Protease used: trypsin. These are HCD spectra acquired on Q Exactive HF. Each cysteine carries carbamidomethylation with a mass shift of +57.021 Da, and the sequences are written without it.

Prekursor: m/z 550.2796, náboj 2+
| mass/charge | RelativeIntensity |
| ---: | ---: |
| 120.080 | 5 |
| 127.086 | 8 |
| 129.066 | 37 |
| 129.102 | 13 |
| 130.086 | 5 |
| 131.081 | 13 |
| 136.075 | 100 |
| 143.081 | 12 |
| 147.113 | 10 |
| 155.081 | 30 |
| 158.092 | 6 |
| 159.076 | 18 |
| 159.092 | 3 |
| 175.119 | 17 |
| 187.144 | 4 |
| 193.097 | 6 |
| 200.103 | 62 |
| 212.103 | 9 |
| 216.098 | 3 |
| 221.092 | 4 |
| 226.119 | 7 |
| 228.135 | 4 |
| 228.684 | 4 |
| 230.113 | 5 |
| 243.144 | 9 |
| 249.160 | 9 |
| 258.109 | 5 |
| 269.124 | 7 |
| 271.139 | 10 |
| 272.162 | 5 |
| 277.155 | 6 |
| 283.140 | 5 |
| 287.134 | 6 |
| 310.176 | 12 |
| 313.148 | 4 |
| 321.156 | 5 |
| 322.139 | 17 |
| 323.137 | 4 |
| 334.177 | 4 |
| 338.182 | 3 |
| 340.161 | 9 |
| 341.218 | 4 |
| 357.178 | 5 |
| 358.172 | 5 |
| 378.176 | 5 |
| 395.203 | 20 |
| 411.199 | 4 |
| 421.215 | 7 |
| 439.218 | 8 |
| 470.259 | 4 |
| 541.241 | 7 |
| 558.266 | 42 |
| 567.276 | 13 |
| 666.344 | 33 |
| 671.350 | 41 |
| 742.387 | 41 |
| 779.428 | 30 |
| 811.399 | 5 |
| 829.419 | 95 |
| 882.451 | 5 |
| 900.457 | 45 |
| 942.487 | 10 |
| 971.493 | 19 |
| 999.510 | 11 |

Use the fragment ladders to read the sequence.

Converting the precursor at m/z 550.2796 (2+) to neutral mass gives 1098.545 Da.

The y series goes from the C-terminus, and its starting value is water plus a proton (19.018):
y1 175.119: +156.101 = R
y2 338.182: +163.063 = Y
y3 395.203: +57.021 = G
y4 558.266: +163.063 = Y
y5 671.350: +113.084 = L/I
y6 742.387: +71.037 = A
y7 829.419: +87.032 = S
y8 900.457: +71.038 = A
y9 971.493: +71.036 = A
Last y ion to MH+: 128.06 = possibly Q, or A + G

b series read N-terminus first; origin at a proton (1.007):
b ion 129.066: +128.059 = possibly Q, or A + G
b ion 200.103: +71.037 = A
b ion 271.139: +71.036 = A
b ion 358.172: +87.033 = S

From these steps alone: [128.059]AASALYGYR. Mass does not tell L from I, so L stands for either.

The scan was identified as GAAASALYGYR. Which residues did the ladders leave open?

- GA: calculated 128.059, observed 128.059
Peptide mass: 1098.546 Da (calculated).

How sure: 0.99
Marked peaks: b2 at 129.066 | internal AS-CO at 131.081 | imm(Y) at 136.075 | internal AA at 143.081 | y1-NH3 at 158.092 | internal AS at 159.076 | y1 at 175.119 | internal YG-CO at 193.097 | b3 at 200.103 | internal AAS-H2O at 212.103 | internal YG at 221.092 | internal AAS at 230.113 | a4 at 243.144 | internal LY-CO at 249.160 | b4 at 271.139 | internal SAL at 272.162 | internal LY at 277.155 | y2-NH3 at 321.156 | internal LYG at 334.177 | y2 at 338.182 | b5-H2O at 340.161 | b5 at 358.172 | y3-NH3 at 378.176 | y3 at 395.203 | b6-H2O at 411.199 | y4-NH3 at 541.241 | y4 at 558.266 | y5 at 671.350 | y6 at 742.387 | y7 at 829.419 | y8-H2O at 882.451 | y8 at 900.457 | y9 at 971.493